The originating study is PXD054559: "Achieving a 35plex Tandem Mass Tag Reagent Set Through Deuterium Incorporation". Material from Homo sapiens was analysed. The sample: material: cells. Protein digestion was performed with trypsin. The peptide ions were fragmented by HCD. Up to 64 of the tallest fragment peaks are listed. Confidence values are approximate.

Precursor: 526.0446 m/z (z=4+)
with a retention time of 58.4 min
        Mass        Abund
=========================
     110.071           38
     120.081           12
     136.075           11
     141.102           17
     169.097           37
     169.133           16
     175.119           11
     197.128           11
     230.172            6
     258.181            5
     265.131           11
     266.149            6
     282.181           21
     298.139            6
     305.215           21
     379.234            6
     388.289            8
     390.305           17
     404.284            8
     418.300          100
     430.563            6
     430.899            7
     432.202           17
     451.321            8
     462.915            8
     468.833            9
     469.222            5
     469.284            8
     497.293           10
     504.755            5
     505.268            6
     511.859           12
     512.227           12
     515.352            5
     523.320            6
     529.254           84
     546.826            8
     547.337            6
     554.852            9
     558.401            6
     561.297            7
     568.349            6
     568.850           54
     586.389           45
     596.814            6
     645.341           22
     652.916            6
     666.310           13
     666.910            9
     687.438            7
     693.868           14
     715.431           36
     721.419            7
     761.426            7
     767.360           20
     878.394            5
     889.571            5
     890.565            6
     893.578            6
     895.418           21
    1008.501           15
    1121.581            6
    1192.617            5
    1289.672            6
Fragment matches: 175.119 y1 | 432.202 y3 | 529.254 y4 | 265.131 y4 2+ | 666.310 y5 | 767.360 y6 | 895.418 y7 | 1008.501 y8 | 504.755 y8 2+ | 1121.581 y9 | 561.297 y9 2+ | 1192.617 y10 | 596.814 y10 2+ | 1289.672 y11 | 645.341 y11 2+ | 430.563 y11 3+ | 693.868 y12 2+ | 462.915 y12 3+ | 418.300 b1 | 515.352 b2 | 586.389 b3 | 715.431 b4 | 512.227 y4-NH3 | 878.394 y7-NH3 | 390.305 a1 | 687.438 a4 | 141.102 internal PA-CO | 169.097 internal PA | 266.149 internal PPA | 282.181 internal PAL | 298.139 internal PAE | 379.234 internal PPAL | 523.320 internal PALLQ | 110.071 H immonium | 305.215 tag ion | 430.899 y11 3+ isotope
Best match: (tmtpro)-LPAEPPALLQTHPPC(cam)R
Chance of being right: 0.99
Other contenders: none close
Molecular formula: C88[13C]7H154N24[15N]2O25S; Share of listed intensity explained: 71%; Backbone bonds with an ion: 14 of 15; From protein: A-kinase anchor protein 1, mitochondrial (AKAP1, Q92667)